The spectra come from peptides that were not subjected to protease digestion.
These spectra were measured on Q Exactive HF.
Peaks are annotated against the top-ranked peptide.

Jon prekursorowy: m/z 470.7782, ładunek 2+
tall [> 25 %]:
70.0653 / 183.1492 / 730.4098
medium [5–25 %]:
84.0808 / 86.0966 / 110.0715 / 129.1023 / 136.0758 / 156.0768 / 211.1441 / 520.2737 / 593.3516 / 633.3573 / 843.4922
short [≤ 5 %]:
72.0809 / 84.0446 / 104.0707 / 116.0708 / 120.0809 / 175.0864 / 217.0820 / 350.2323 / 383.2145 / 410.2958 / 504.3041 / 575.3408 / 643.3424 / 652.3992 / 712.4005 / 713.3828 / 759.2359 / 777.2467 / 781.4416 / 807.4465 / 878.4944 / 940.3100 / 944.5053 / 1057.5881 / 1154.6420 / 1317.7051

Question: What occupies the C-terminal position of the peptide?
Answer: Histidine (H).

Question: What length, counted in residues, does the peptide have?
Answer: 8 residues in total.

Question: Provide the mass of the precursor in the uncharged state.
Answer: It is 939.542 Da, since (m/z − 1.00728) × 2 gives that value.

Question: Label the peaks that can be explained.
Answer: 70.0653 imm P; 86.0966 imm L/I; 110.0715 imm H; 156.0768 y_1; 183.1492 a_2; 211.1441 b_2; 383.2145 y_3; 504.3041 internal PLHR; 520.2737 y_4; 575.3408 internal PLHRA; 633.3573 y_5; 713.3828 y_6-NH3; 730.4098 y_6; 843.4922 y_7

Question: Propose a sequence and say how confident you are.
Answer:
- PLPLHRAH | 0.99